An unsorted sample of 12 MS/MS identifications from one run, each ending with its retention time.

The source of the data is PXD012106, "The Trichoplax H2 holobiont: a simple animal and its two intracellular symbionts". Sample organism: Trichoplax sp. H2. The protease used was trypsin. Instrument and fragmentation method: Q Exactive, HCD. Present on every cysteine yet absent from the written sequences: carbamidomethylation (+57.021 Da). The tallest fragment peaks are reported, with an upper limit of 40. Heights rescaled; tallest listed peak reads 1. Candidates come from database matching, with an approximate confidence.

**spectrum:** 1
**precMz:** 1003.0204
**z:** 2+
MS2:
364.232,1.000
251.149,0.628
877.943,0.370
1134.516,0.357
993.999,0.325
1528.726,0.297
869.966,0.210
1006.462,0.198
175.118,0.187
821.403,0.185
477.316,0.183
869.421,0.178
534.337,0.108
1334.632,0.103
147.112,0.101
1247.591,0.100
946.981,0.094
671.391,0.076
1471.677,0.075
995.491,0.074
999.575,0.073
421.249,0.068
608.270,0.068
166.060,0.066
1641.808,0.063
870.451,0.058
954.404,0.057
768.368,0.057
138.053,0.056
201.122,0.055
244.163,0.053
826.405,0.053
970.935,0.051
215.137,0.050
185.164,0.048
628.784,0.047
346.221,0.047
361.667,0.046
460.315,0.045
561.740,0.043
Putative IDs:
1. IHLIGHSLGAHTSSFASNR, probability 99%
Marked peaks: y1 (175.12) | internal SL (201.12) | b2 (251.15) | b3-H2O (346.22) | b3 (364.23) | b4 (477.32) | b5 (534.34) | b6 (671.39) | y7 (768.37) | y16^2 (821.40) | y8 (869.42) | y17^2 (877.94) | parent-H2O^2 (994.00) | b10 (999.58) | y9 (1006.46) | y11 (1134.52) | y12 (1247.59) | y13 (1334.63) | y14 (1471.68) | y15 (1528.73) | y16 (1641.81)
RT (min): 402.4

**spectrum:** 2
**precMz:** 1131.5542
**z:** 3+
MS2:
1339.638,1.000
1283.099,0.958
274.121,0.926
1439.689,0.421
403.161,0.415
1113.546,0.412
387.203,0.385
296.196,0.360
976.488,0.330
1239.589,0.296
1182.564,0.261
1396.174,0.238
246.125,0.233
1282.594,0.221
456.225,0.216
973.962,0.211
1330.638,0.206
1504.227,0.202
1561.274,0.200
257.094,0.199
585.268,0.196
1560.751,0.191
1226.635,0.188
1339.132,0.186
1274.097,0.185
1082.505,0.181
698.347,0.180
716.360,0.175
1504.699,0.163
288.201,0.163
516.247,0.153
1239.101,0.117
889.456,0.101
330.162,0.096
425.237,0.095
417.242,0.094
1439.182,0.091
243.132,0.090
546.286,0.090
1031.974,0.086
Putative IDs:
1. LCLESILSNSLTDSEFDELLHSTEIEELR, probability 99%
Marked peaks: internal LE (243.13) | a2 (246.13) | b2 (274.12) | y2 (288.20) | internal LES (330.16) | b3 (387.20) | internal CLE (403.16) | y3 (417.24) | b4 (516.25) | y4 (546.29) | b5-H2O (585.27) | b6-H2O (698.35) | b6 (716.36) | y7 (889.46) | y16^2 (973.96) | y8 (976.49) | y9 (1113.55) | y10 (1226.64) | y22-NH3^2 (1274.10) | y22^2 (1282.59) | y23-NH3^2 (1330.64) | y23^2 (1339.13) | y25^2 (1439.18)
RT (min): 420.2

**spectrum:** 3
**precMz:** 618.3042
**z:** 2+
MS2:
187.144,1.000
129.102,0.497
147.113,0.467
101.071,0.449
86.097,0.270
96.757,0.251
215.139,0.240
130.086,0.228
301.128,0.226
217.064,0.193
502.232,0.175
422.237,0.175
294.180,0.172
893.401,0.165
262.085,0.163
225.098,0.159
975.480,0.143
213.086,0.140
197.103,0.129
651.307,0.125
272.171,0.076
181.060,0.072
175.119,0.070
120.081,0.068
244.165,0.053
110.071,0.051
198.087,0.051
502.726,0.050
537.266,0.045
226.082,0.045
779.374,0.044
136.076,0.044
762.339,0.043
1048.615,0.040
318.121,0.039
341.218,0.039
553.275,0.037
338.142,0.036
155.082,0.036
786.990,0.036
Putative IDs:
1. TLQNQNDGAFK, probability 99%
Marked peaks: imm. L/I (86.10) | imm. Q (101.07) | imm. F (120.08) | y1-H2O (129.10) | y1-NH3 (130.09) | y1 (147.11) | a2 (187.14) | b2 (215.14) | y2 (294.18) | y4 (422.24) | y9-H2O^2 (502.23) | y9-NH3^2 (502.73) | y5 (537.27) | y6 (651.31) | y7-NH3 (762.34) | y7 (779.37) | y8 (893.40)
RT (min): 57.6

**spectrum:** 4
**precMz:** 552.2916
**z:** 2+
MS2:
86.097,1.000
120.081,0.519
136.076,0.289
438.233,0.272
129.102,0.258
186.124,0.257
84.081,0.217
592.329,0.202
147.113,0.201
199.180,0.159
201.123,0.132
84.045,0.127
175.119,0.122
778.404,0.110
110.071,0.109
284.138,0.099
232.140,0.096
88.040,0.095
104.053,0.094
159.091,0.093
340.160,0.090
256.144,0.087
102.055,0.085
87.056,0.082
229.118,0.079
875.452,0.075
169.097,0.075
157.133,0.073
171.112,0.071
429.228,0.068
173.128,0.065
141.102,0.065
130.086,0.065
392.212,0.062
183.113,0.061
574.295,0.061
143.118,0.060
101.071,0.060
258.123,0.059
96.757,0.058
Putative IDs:
1. IDPWTVSASK, probability 99%
Marked peaks: imm. K-NH3 (84.08) | imm. L/I (86.10) | imm. D (88.04) | y1-H2O (129.10) | y1-NH3 (130.09) | y1 (147.11) | imm. W (159.09) | a2 (201.12) | b2 (229.12) | internal PW-CO (256.14) | internal PW (284.14) | y4 (392.21) | y8-H2O^2 (429.23) | y8^2 (438.23) | y6 (592.33) | y7 (778.40) | y8 (875.45)
RT (min): 145.0

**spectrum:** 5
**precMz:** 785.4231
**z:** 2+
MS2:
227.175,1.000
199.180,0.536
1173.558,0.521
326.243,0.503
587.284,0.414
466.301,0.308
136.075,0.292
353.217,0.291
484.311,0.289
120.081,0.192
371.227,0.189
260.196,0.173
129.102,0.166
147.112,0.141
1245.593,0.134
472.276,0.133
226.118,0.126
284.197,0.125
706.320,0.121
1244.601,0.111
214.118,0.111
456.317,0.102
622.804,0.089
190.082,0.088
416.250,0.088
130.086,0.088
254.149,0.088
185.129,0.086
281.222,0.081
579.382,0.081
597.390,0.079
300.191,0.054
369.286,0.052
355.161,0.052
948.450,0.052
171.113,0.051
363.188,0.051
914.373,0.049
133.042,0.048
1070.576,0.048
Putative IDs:
1. LLVAPQELSDEDIK, probability 99%
Marked peaks: y1-H2O (129.10) | y1-NH3 (130.09) | y1 (147.11) | internal VA (171.11) | a2 (199.18) | internal PQ (226.12) | b2 (227.18) | y2 (260.20) | internal LVA (284.20) | b3 (326.24) | internal PQE (355.16) | y10^2 (587.28) | y11^2 (622.80) | y6 (706.32) | y8 (948.45) | y10 (1173.56) | y11 (1244.60)
RT (min): 212.6

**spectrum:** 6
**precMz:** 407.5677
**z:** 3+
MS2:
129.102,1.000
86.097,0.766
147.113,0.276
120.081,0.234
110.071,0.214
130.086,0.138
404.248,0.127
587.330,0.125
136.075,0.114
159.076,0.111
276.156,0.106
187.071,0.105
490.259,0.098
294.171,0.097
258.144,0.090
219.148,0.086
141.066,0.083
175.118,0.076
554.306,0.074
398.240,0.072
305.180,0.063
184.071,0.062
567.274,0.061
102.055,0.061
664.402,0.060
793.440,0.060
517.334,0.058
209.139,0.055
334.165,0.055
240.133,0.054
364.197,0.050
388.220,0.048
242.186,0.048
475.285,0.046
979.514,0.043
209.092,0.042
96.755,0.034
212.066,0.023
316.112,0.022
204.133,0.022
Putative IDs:
1. IKGEEFIKEK, probability 99%
Marked peaks: imm. L/I (86.10) | imm. E (102.06) | imm. F (120.08) | y1-H2O (129.10) | y1-NH3 (130.09) | y1 (147.11) | internal GE-CO (159.08) | internal GE (187.07) | b2 (242.19) | y2-H2O (258.14) | y2 (276.16) | internal GEE (316.11) | y6-H2O^2 (388.22) | y3 (404.25) | y8^2 (490.26) | y4 (517.33) | y9^2 (554.31) | y5 (664.40) | y6 (793.44) | y8 (979.51)
RT (min): 56.4

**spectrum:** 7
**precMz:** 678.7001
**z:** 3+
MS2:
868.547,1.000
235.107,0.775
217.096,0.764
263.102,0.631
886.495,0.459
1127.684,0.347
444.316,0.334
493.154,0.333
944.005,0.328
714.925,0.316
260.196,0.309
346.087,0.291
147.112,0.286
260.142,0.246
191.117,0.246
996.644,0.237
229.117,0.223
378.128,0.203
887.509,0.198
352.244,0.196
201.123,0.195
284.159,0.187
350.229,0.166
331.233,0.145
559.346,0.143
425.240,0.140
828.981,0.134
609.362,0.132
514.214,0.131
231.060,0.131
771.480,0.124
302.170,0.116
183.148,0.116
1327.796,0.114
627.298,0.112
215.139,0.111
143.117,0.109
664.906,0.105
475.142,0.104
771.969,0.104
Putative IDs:
1. FDDDITSIMKPLVDLALK, probability 99%
Marked peaks: y1 (147.11) | internal SI (201.12) | internal IT (215.14) | internal DI (229.12) | internal DD (231.06) | a2 (235.11) | internal MK (260.14) | y2 (260.20) | b2 (263.10) | internal ITS-H2O (284.16) | internal ITS (302.17) | y3 (331.23) | internal DDD (346.09) | b3 (378.13) | internal PLVD (425.24) | y4 (444.32) | b4-H2O (475.14) | b4 (493.15) | y5 (559.35) | internal PLVDLA (609.36) | y13^2 (714.93) | y15^2 (828.98) | y8 (868.55) | y16^2 (886.50) | y17^2 (944.01) | y9 (996.64) | y10 (1127.68) | y12 (1327.80)
RT (min): 418.3

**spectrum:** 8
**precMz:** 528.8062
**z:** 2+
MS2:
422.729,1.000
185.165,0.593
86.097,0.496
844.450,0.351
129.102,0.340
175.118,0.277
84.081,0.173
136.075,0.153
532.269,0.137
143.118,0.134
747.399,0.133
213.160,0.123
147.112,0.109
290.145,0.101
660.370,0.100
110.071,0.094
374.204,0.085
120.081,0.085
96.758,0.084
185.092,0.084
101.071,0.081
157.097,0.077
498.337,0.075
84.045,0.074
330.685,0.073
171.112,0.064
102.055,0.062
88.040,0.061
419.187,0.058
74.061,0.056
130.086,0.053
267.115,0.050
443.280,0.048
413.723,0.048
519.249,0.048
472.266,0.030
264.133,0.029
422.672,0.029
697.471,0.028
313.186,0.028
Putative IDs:
1. LVPSKLEDR, probability 99%
Marked peaks: imm. E-H2O (84.05) | imm. K-NH3 (84.08) | imm. L/I (86.10) | imm. D (88.04) | imm. E (102.06) | internal PS-CO (157.10) | y1 (175.12) | internal PS (185.09) | a2 (185.17) | b2 (213.16) | y2 (290.15) | internal PSK (313.19) | y5^2 (330.69) | y6^2 (374.20) | y7-H2O^2 (413.72) | y3 (419.19) | y7^2 (422.73) | y8^2 (472.27) | y4 (532.27) | y5 (660.37) | y6 (747.40) | y7 (844.45)
RT (min): 59.6

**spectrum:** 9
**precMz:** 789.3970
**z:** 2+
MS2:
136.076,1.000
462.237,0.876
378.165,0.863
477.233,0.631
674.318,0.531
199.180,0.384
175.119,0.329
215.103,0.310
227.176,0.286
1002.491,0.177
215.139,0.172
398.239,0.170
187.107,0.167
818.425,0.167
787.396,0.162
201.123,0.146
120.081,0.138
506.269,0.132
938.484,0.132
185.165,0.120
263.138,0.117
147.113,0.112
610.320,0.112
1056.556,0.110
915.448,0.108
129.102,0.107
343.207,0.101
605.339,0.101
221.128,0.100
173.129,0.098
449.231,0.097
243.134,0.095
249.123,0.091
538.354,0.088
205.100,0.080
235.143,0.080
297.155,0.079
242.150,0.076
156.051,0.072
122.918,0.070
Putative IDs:
1. DVYVVSQLPDPM(+15.99)AK, probability 99%
Marked peaks: y1-H2O (129.10) | imm. Y (136.08) | y1 (147.11) | a2 (187.11) | y2-NH3 (201.12) | b2 (215.10) | internal VY-CO (235.14) | internal QL (242.15) | internal VY (263.14) | b3 (378.17) | y4-CH4SO (398.24) | y8-H2O^2 (449.23) | y4 (462.24) | b4 (477.23) | y6-CH4SO (610.32) | y6 (674.32) | y7 (787.40) | y8 (915.45) | y9 (1002.49)
RT (min): 218.2

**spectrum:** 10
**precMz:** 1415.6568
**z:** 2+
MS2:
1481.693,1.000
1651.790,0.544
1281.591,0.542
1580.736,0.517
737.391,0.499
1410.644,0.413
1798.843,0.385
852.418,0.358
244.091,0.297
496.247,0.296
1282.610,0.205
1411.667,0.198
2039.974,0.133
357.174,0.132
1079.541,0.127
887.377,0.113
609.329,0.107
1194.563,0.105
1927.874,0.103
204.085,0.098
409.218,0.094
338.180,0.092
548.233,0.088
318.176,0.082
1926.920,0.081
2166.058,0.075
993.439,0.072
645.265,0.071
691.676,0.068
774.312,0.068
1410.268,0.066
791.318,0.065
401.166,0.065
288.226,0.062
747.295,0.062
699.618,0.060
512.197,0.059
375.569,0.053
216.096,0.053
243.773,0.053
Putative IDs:
1. NEIGDDFLQFAVAESDNIDQLSAYR, probability 99%
Marked peaks: a2 (216.10) | b2 (244.09) | internal FAV (318.18) | y2 (338.18) | b3 (357.17) | internal IGDD (401.17) | y3 (409.22) | y4 (496.25) | b5-NH3 (512.20) | y5 (609.33) | y6 (737.39) | b7 (791.32) | y7 (852.42) | b8-NH3 (887.38) | y9 (1079.54) | y10 (1194.56) | y11 (1281.59) | y12 (1410.64) | y13 (1481.69) | y14 (1580.74) | y15 (1651.79) | y16 (1798.84) | y17 (1926.92) | y18 (2039.97)
RT (min): 415.2

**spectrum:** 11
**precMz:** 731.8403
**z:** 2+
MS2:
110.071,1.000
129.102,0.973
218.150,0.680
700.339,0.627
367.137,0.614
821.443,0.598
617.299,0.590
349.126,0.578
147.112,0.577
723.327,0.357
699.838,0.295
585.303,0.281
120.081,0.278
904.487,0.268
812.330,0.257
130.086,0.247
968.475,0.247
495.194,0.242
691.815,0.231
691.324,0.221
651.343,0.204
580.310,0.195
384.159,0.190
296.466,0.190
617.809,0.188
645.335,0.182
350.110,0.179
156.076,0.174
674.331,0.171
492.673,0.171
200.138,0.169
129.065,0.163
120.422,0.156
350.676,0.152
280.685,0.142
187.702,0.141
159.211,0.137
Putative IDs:
1. DNHQM(+15.99)AVAQSFAK, probability 99%
Marked peaks: imm. H (110.07) | imm. F (120.08) | y1-H2O (129.10) | y1-NH3 (130.09) | y1 (147.11) | y2-H2O (200.14) | y2 (218.15) | b3-H2O (349.13) | b3-NH3 (350.11) | b3 (367.14) | b4 (495.19) | y5 (580.31) | y11-CH4SO^2 (585.30) | y11^2 (617.30) | y6 (651.34) | y12^2 (674.33) | parent-CH4SO^2 (699.84) | parent-NH3^2 (723.33) | b7 (812.33) | y8 (821.44) | y9-CH4SO (904.49) | y9 (968.48)
RT (min): 62.6

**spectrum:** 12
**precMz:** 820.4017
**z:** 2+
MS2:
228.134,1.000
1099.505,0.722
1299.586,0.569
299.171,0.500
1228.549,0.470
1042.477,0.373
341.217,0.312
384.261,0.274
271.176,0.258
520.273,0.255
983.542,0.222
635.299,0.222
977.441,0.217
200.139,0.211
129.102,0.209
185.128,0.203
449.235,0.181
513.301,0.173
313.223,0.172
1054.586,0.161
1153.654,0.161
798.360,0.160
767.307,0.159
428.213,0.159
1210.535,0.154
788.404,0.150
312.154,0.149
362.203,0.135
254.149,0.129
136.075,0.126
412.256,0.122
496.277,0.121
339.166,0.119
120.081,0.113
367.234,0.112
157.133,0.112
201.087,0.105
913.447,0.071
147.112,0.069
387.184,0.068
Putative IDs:
1. GGILAEGPFYDASTNK, probability 99%
Marked peaks: imm. F (120.08) | y1-H2O (129.10) | imm. Y (136.08) | y1 (147.11) | internal LA-CO (157.13) | internal LA (185.13) | a3 (200.14) | internal AE (201.09) | b3 (228.13) | a4 (313.22) | b4 (341.22) | y3 (362.20) | a5 (384.26) | b5 (412.26) | y4 (449.24) | y5 (520.27) | y6 (635.30) | y7 (798.36) | y9 (1042.48) | y10 (1099.51) | y11-H2O (1210.54) | y11 (1228.55) | y12 (1299.59)
RT (min): 208.8